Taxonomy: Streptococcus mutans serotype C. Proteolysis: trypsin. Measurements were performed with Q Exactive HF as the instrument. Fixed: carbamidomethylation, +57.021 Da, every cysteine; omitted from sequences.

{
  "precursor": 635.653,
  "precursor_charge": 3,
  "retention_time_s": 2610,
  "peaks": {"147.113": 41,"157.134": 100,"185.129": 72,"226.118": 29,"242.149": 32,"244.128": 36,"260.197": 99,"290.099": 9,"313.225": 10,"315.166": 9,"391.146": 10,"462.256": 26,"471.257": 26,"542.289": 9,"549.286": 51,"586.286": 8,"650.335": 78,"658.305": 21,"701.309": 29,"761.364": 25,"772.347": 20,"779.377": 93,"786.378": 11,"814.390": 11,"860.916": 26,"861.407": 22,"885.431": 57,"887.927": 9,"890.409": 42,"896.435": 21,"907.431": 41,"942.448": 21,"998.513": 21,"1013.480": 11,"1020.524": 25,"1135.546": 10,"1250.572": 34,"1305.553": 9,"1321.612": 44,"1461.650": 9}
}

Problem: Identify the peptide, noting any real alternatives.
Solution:
1. IAGVDKADDLQETSSDIK (confidence 0.99)

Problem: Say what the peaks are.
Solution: [(147.113, "y1"), (157.134, "a2"), (185.129, "b2"), (242.149, "b3"), (244.128, "internal DK"), (260.197, "y2"), (290.099, "internal SSD"), (315.166, "internal DKA"), (391.146, "internal TSSD"), (462.256, "y4"), (549.286, "y5"), (650.335, "y6"), (761.364, "y7-H2O"), (779.377, "y7"), (860.916, "y16++"), (885.431, "b9"), (887.927, "y17-NH3++"), (890.409, "y8-NH3"), (896.435, "y17++"), (907.431, "y8"), (998.513, "b10"), (1020.524, "y9"), (1135.546, "y10"), (1250.572, "y11"), (1321.612, "y12")]

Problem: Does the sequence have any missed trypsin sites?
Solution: The sequence shows 1: after K6.